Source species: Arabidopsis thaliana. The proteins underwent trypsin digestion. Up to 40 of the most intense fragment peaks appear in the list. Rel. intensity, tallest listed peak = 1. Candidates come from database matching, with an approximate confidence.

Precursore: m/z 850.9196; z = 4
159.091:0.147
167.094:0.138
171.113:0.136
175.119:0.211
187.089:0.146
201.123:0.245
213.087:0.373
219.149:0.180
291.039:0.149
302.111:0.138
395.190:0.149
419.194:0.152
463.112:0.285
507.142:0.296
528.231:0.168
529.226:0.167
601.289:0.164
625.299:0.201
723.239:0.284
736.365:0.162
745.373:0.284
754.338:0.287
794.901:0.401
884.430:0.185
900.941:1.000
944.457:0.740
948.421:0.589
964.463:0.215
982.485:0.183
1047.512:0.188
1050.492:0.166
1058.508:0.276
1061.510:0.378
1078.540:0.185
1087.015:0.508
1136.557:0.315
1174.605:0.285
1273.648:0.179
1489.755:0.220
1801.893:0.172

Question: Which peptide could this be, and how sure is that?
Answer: AVENGPDLSVFVGDLSPDVTDVLLH[Carbamidomethyl]ETFSDR
Certainty: good
Also possible: none

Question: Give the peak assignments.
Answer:
900.94	y(15)++
944.46	y(16)++
948.42	y(7)
1087.02	y(19)++
794.90	y(13)++
1061.51	y(8)
213.09	int. PD
1136.56	y(20)++
754.34	y(6)
1174.61	y(9)
745.37	y(12)++
1058.51	y(18)++
201.12	int. LS
1489.76	y(12)
964.46	b(10)-H2O
175.12	y(1)
625.30	y(5)
982.49	b(10)
1273.65	y(10)
528.23	int. PDVTD
736.37	y(12)-H2O++
419.19	int. FVGD
171.11	b(2)

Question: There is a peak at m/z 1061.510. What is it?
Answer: m/z 1061.510: y(8), the last 8 residues (LHETFSDR), charge 1+.

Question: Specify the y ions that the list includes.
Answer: y1, y5, y6, y7, y8, y9, y10, y12, y13, y15, y16, y18, y19 and y20.

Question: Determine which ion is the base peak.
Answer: The identity of the m/z 900.941 peak is y(15)++: the last 15 residues (PDVTDVLLHETFSDR), charge 2+.

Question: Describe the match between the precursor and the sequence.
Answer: The error is +0.7 ppm, given a calculated m/z of 850.9190.